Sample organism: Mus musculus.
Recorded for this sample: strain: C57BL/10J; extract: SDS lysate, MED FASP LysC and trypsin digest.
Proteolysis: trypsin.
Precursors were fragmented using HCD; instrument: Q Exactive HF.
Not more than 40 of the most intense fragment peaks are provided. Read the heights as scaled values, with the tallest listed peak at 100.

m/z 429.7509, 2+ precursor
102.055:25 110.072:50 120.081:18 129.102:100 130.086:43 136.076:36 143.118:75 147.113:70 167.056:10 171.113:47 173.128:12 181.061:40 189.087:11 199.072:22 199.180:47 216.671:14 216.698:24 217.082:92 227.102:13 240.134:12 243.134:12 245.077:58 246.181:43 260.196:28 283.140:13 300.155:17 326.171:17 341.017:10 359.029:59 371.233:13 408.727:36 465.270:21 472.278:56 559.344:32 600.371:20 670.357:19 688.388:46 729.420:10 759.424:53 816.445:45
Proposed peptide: VAEGLELK (confidence 99%)
Formula: C38H67N9O13
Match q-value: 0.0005
Organism: Mus musculus
Peaks accounted for:
- y1-H2O, 129.102
- a2, 143.118
- y1, 147.113
- y7, 759.424
- b2, 171.113
- y6, 688.388
- y1-NH3, 130.086
- y5, 559.344
- y2, 260.196
- Imm-E, 102.055
- b3, 300.155
- y3-H2O, 371.233